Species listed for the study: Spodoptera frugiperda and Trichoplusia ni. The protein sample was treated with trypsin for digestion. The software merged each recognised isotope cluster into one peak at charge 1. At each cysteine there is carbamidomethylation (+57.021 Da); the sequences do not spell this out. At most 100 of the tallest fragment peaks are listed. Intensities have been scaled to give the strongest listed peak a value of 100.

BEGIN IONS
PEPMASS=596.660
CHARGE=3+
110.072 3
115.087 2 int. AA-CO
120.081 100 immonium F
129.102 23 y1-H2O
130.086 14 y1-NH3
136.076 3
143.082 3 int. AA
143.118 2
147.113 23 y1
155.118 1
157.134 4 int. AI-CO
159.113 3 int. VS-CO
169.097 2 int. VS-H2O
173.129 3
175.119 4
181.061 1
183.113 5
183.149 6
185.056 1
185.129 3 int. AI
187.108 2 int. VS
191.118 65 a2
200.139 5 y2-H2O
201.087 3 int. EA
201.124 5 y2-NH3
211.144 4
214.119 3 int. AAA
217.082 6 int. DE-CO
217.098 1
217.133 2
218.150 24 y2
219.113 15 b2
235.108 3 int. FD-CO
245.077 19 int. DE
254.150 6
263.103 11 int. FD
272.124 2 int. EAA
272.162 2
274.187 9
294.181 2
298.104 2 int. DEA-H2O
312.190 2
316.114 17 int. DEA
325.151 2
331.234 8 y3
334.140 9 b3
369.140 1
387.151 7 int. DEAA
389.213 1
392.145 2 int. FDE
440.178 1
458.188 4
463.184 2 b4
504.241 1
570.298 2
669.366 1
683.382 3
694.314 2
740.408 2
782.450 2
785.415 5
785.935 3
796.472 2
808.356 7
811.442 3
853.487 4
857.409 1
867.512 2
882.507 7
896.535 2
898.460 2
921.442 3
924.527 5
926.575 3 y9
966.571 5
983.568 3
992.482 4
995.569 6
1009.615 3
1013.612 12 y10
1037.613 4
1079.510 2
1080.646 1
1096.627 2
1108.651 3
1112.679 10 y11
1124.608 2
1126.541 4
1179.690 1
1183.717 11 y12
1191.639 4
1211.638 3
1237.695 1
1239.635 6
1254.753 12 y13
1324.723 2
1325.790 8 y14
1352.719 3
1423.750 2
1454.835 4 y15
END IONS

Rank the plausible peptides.
AFDEAAAVSGRPTAIIAK 99%

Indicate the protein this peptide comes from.
SFRICE_035148 (SFRICE_035148, A0A2H1WG42, Spodoptera frugiperda), residues 191 to 208.

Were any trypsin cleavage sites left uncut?
None were missed.

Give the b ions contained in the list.
b2, b3 and b4.